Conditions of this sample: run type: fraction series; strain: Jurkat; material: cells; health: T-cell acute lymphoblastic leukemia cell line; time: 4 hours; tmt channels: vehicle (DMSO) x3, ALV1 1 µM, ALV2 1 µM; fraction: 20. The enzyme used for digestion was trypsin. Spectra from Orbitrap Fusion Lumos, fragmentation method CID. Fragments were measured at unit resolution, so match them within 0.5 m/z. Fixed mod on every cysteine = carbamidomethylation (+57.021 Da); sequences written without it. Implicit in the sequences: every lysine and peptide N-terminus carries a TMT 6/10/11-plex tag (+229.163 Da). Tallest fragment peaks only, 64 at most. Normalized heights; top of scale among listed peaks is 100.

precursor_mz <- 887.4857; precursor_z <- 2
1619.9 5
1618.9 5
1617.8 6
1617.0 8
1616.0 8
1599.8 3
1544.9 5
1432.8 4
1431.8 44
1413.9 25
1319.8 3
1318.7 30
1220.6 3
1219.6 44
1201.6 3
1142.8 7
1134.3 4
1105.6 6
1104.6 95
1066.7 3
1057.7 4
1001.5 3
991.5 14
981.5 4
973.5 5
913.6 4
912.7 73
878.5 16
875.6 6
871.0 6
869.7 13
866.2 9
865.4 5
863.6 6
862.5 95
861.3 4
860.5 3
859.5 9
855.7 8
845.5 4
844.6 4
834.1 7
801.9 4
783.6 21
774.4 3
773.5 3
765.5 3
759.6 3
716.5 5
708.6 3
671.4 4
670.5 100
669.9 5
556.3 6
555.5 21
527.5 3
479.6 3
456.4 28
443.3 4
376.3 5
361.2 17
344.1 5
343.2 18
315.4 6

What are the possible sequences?
ILVDLEPGTMDSVR
Estimated probability: 99%

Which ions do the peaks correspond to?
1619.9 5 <unassigned>
1618.9 5 <unassigned>
1617.8 6 <unassigned>
1617.0 8 <unassigned>
1616.0 8 <unassigned>
1599.8 3 <b13>
1544.9 5 <unassigned>
1432.8 4 <y13 isotope>
1431.8 44 <y13>
1413.9 25 <b11>
1319.8 3 <y12 isotope>
1318.7 30 <y12>
1220.6 3 <y11 isotope>
1219.6 44 <y11>
1201.6 3 <y11-H2O>
1142.8 7 <unassigned>
1134.3 4 <unassigned>
1105.6 6 <y10 isotope>
1104.6 95 <y10>
1066.7 3 <b8>
1057.7 4 <unassigned>
1001.5 3 <unassigned>
991.5 14 <y9>
981.5 4 <unassigned>
973.5 5 <y9-H2O>
913.6 4 <b6 isotope>
912.7 73 <b6>
878.5 16 <precursor-H2O^2>
875.6 6 <unassigned>
871.0 6 <unassigned>
869.7 13 <unassigned>
866.2 9 <unassigned>
865.4 5 <unassigned>
863.6 6 <y8 isotope>
862.5 95 <y8>
861.3 4 <unassigned>
860.5 3 <unassigned>
859.5 9 <unassigned>
855.7 8 <unassigned>
845.5 4 <y8-NH3>
844.6 4 <unassigned>
834.1 7 <unassigned>
801.9 4 <unassigned>
783.6 21 <b5>
774.4 3 <unassigned>
773.5 3 <unassigned>
765.5 3 <unassigned>
759.6 3 <unassigned>
716.5 5 <y13^2>
708.6 3 <unassigned>
671.4 4 <b4 isotope>
670.5 100 <b4>
669.9 5 <unassigned>
556.3 6 <b3 isotope>
555.5 21 <b3>
527.5 3 <a3>
479.6 3 <unassigned>
456.4 28 <b2>
443.3 4 <unassigned>
376.3 5 <unassigned>
361.2 17 <y3>
344.1 5 <unassigned>
343.2 18 <b1 or y3-H2O>
315.4 6 <a1>

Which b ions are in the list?
b2, b3, b4, b5, b6, b8, b11 and b13.